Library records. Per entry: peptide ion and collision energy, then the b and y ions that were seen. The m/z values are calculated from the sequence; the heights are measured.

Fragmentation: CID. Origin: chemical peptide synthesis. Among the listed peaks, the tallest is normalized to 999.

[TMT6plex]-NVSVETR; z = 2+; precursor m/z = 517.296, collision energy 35
Mz:175.119 abundance:70 id:y1
Mz:276.167 abundance:829 id:y2
Mz:344.213 abundance:80 id:b1
Mz:345.693 abundance:10 id:y6(2+)
Mz:443.282 abundance:90 id:b2
Mz:504.278 abundance:20 id:y4
Mz:530.314 abundance:90 id:b3
Mz:591.310 abundance:70 id:y5
Mz:629.382 abundance:150 id:b4
Mz:690.378 abundance:50 id:y6
Mz:758.425 abundance:999 id:b5
Mz:859.472 abundance:80 id:b6

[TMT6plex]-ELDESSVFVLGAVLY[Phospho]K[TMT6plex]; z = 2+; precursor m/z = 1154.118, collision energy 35
Mz:359.213 abundance:50 id:b1
Mz:376.276 abundance:340 id:y1
Mz:472.297 abundance:20 id:b2
Mz:586.338 abundance:50 id:y8(2+)
Mz:587.324 abundance:270 id:b3
Mz:619.305 abundance:200 id:y2
Mz:659.872 abundance:40 id:y9(2+)
Mz:709.406 abundance:20 id:y10(2+)
Mz:716.366 abundance:140 id:b4
Mz:732.389 abundance:170 id:y3
Mz:752.923 abundance:80 id:y11(2+)
Mz:796.439 abundance:40 id:y12(2+)
Mz:803.398 abundance:170 id:b5
Mz:831.458 abundance:140 id:y4
Mz:860.960 abundance:170 id:y13(2+)
Mz:890.430 abundance:140 id:b6
Mz:902.495 abundance:160 id:y5
Mz:918.473 abundance:70 id:y14(2+)
Mz:959.516 abundance:400 id:y6
Mz:975.015 abundance:150 id:y15(2+)
Mz:989.499 abundance:310 id:b7
Mz:1072.600 abundance:569 id:y7
Mz:1136.567 abundance:999 id:b8
Mz:1171.669 abundance:190 id:y8
Mz:1235.636 abundance:260 id:b9
Mz:1318.737 abundance:240 id:y9
Mz:1348.720 abundance:300 id:b10
Mz:1405.741 abundance:120 id:b11
Mz:1417.806 abundance:130 id:y10
Mz:1476.778 abundance:140 id:b12
Mz:1504.838 abundance:50 id:y11
Mz:1575.847 abundance:100 id:b13
Mz:1591.870 abundance:110 id:y12
Mz:1688.931 abundance:140 id:b14
Mz:1720.912 abundance:100 id:y13
Mz:1835.939 abundance:50 id:y14
Mz:1931.960 abundance:90 id:b15
Mz:1949.023 abundance:20 id:y15

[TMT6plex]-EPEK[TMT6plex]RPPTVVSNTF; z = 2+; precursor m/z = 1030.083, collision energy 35
Mz:359.213 abundance:100 id:b1
Mz:585.308 abundance:100 id:b3
Mz:697.414 abundance:40 id:b8(2+)
Mz:737.933 abundance:170 id:y11(2+)
Mz:746.948 abundance:90 id:b9(2+)
Mz:796.482 abundance:110 id:b10(2+)
Mz:802.454 abundance:10 id:y12(2+)
Mz:839.998 abundance:30 id:b11(2+)
Mz:850.980 abundance:999 id:y13(2+)
Mz:864.446 abundance:10 id:y8
Mz:897.020 abundance:230 id:b12(2+)
Mz:942.566 abundance:100 id:b4
Mz:947.544 abundance:130 id:b13(2+)
Mz:961.499 abundance:180 id:y9
Mz:1098.667 abundance:140 id:b5
Mz:1117.600 abundance:60 id:y10
Mz:1474.858 abundance:120 id:y11
Mz:1591.957 abundance:10 id:b10
Mz:1700.953 abundance:220 id:y13

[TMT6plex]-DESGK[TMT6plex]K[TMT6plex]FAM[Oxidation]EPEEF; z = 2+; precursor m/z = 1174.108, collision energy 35
Mz:345.197 abundance:45 id:b1
Mz:474.240 abundance:45 id:b2
Mz:521.224 abundance:106 id:y4
Mz:561.272 abundance:30 id:b3
Mz:618.293 abundance:15 id:b4
Mz:686.836 abundance:30 id:y9(2+)
Mz:740.442 abundance:166 id:b7(2+)
Mz:775.961 abundance:409 id:b8(2+)
Mz:849.479 abundance:182 id:b9(2+)
Mz:868.339 abundance:197 id:y7
Mz:893.976 abundance:15 id:y11(2+)
Mz:914.000 abundance:999 id:b10(2+)
Mz:937.492 abundance:106 id:y12(2+)
Mz:962.526 abundance:61 id:b11(2+)
Mz:975.551 abundance:121 id:b5
Mz:1002.013 abundance:454 id:y13(2+)
Mz:1027.048 abundance:484 id:b12(2+)
Mz:1091.569 abundance:711 id:b13(2+)
Mz:1332.809 abundance:121 id:b6
Mz:1372.666 abundance:61 id:y9
Mz:1479.877 abundance:106 id:b7
Mz:1550.915 abundance:106 id:b8
Mz:1697.950 abundance:30 id:b9
Mz:1786.945 abundance:15 id:y11
Mz:1826.993 abundance:30 id:b10
Mz:1873.977 abundance:30 id:y12

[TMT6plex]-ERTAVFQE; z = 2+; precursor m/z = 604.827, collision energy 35
Mz:276.119 abundance:160 id:y2
Mz:344.203 abundance:150 id:b4(2+)
Mz:359.213 abundance:110 id:b1
Mz:393.737 abundance:150 id:b5(2+)
Mz:423.187 abundance:190 id:y3
Mz:425.725 abundance:10 id:y7(2+)
Mz:467.271 abundance:210 id:b6(2+)
Mz:515.314 abundance:80 id:b2
Mz:522.256 abundance:320 id:y4
Mz:531.301 abundance:999 id:b7(2+)
Mz:593.293 abundance:40 id:y5
Mz:616.362 abundance:20 id:b3
Mz:687.399 abundance:70 id:b4
Mz:694.341 abundance:10 id:y6
Mz:786.467 abundance:230 id:b5
Mz:850.442 abundance:100 id:y7
Mz:933.536 abundance:230 id:b6
Mz:1061.594 abundance:40 id:b7

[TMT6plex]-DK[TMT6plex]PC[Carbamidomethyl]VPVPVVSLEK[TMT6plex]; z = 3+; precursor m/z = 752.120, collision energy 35
Mz:345.197 abundance:90 id:b1
Mz:351.731 abundance:20 id:b2(2+)
Mz:376.276 abundance:120 id:y1
Mz:400.258 abundance:10 id:b3(2+)
Mz:480.273 abundance:200 id:b4(2+)
Mz:500.816 abundance:160 id:y7(2+)
Mz:505.318 abundance:220 id:y2
Mz:529.807 abundance:619 id:b5(2+)
Mz:578.333 abundance:210 id:b6(2+)
Mz:598.876 abundance:30 id:y9(2+)
Mz:618.402 abundance:140 id:y3
Mz:627.868 abundance:999 id:b7(2+)
Mz:648.410 abundance:40 id:y10(2+)
Mz:676.394 abundance:60 id:b8(2+)
Mz:702.455 abundance:40 id:b2
Mz:705.434 abundance:519 id:y4
Mz:725.928 abundance:310 id:b9(2+)
Mz:775.462 abundance:200 id:b10(2+)
Mz:776.952 abundance:40 id:y12(2+)
Mz:804.503 abundance:280 id:y5
Mz:818.978 abundance:110 id:b11(2+)
Mz:875.521 abundance:40 id:b12(2+)
Mz:903.571 abundance:50 id:y6
Mz:940.042 abundance:90 id:b13(2+)
Mz:955.581 abundance:140 id:y13(2+)
Mz:959.538 abundance:10 id:b4
Mz:1000.624 abundance:799 id:y7
Mz:1058.607 abundance:170 id:b5
Mz:1099.692 abundance:30 id:y8
Mz:1196.745 abundance:160 id:y9
Mz:1254.728 abundance:200 id:b7

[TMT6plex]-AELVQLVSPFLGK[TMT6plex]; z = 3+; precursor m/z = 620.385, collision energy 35
Mz:217.152 abundance:20 id:y2(2+)
Mz:376.276 abundance:250 id:y1
Mz:395.755 abundance:529 id:y5(2+)
Mz:430.250 abundance:30 id:b2
Mz:433.297 abundance:999 id:y2
Mz:439.271 abundance:300 id:y6(2+)
Mz:488.805 abundance:20 id:y7(2+)
Mz:543.334 abundance:20 id:b3
Mz:545.347 abundance:40 id:y8(2+)
Mz:546.381 abundance:170 id:y3
Mz:609.376 abundance:20 id:y9(2+)
Mz:642.402 abundance:40 id:b4
Mz:658.911 abundance:30 id:y10(2+)
Mz:693.450 abundance:60 id:y4
Mz:770.461 abundance:90 id:b5
Mz:790.502 abundance:400 id:y5
Mz:877.534 abundance:210 id:y6
Mz:883.545 abundance:70 id:b6
Mz:976.603 abundance:20 id:y7
Mz:982.613 abundance:250 id:b7
Mz:1069.646 abundance:260 id:b8

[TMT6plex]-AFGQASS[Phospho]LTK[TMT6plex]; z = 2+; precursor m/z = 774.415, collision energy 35
Mz:301.207 abundance:400 id:b1
Mz:376.276 abundance:739 id:y1
Mz:448.276 abundance:320 id:b2
Mz:458.241 abundance:110 id:y6(2+)
Mz:477.323 abundance:340 id:y2
Mz:505.297 abundance:240 id:b3
Mz:522.270 abundance:60 id:y7(2+)
Mz:590.407 abundance:849 id:y3
Mz:624.315 abundance:20 id:y9(2+)
Mz:633.356 abundance:360 id:b4
Mz:704.393 abundance:609 id:b5
Mz:757.406 abundance:999 id:y4
Mz:791.425 abundance:240 id:b6
Mz:844.438 abundance:90 id:y5
Mz:915.475 abundance:220 id:y6
Mz:958.423 abundance:30 id:b7
Mz:1043.534 abundance:10 id:y7
Mz:1071.507 abundance:30 id:b8
Mz:1100.555 abundance:230 id:y8
Mz:1172.555 abundance:190 id:b9
Mz:1247.623 abundance:120 id:y9

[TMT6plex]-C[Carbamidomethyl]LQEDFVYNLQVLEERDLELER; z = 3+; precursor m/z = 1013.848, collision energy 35
Mz:390.201 abundance:90 id:b1
Mz:417.246 abundance:146 id:y3
Mz:465.754 abundance:123 id:y7(2+)
Mz:503.285 abundance:101 id:b2
Mz:530.275 abundance:168 id:y8(2+)
Mz:546.288 abundance:45 id:y4
Mz:594.796 abundance:11 id:y9(2+)
Mz:631.344 abundance:123 id:b3
Mz:651.338 abundance:34 id:y10(2+)
Mz:659.372 abundance:595 id:y5
Mz:700.873 abundance:34 id:y11(2+)
Mz:760.386 abundance:123 id:b4
Mz:764.902 abundance:34 id:y12(2+)
Mz:774.399 abundance:79 id:y6
Mz:821.444 abundance:90 id:y13(2+)
Mz:875.413 abundance:618 id:b5
Mz:878.465 abundance:168 id:y14(2+)
Mz:930.500 abundance:67 id:y7
Mz:959.997 abundance:483 id:y15(2+)
Mz:1022.481 abundance:157 id:b6
Mz:1059.543 abundance:45 id:y8
Mz:1083.066 abundance:808 id:y17(2+)
Mz:1121.550 abundance:326 id:b7
Mz:1133.572 abundance:112 id:b16(2+)
Mz:1140.579 abundance:247 id:y18(2+)
Mz:1188.585 abundance:22 id:y9
Mz:1191.086 abundance:999 id:b17(2+)
Mz:1205.100 abundance:213 id:y19(2+)
Mz:1247.628 abundance:112 id:b18(2+)
Mz:1269.130 abundance:123 id:y20(2+)
Mz:1284.613 abundance:292 id:b8
Mz:1301.670 abundance:45 id:y10
Mz:1312.149 abundance:225 id:b19(2+)
Mz:1325.672 abundance:337 id:y21(2+)
Mz:1368.691 abundance:112 id:b20(2+)
Mz:1398.656 abundance:135 id:b9
Mz:1400.738 abundance:56 id:y11
Mz:1433.213 abundance:247 id:b21(2+)
Mz:1511.740 abundance:123 id:b10
Mz:1528.797 abundance:11 id:y12
Mz:1639.799 abundance:34 id:b11
Mz:1641.881 abundance:22 id:y13
Mz:1738.867 abundance:79 id:b12
Mz:1755.924 abundance:34 id:y14
Mz:1851.951 abundance:34 id:b13
Mz:1980.994 abundance:34 id:b14

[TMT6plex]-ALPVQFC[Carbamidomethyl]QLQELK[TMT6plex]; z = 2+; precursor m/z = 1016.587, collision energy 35
Mz:301.207 abundance:363 id:b1
Mz:376.276 abundance:818 id:y1
Mz:414.291 abundance:999 id:b2
Mz:489.360 abundance:454 id:y2
Mz:511.344 abundance:91 id:b3
Mz:610.413 abundance:318 id:b4
Mz:618.402 abundance:363 id:y3
Mz:647.855 abundance:136 id:y8(2+)
Mz:711.884 abundance:136 id:y9(2+)
Mz:738.471 abundance:409 id:b5
Mz:746.461 abundance:409 id:y4
Mz:761.418 abundance:136 id:y10(2+)
Mz:809.945 abundance:227 id:y11(2+)
Mz:859.545 abundance:363 id:y5
Mz:866.487 abundance:363 id:y12(2+)
Mz:885.540 abundance:272 id:b6
Mz:987.604 abundance:726 id:y6
Mz:1045.570 abundance:91 id:b7
Mz:1147.634 abundance:363 id:y7
Mz:1173.629 abundance:136 id:b8
Mz:1286.713 abundance:182 id:b9
Mz:1294.703 abundance:272 id:y8
Mz:1414.771 abundance:91 id:b10
Mz:1422.761 abundance:182 id:y9
Mz:1521.830 abundance:45 id:y10
Mz:1543.814 abundance:91 id:b11
Mz:1618.882 abundance:545 id:y11
Mz:1656.898 abundance:91 id:b12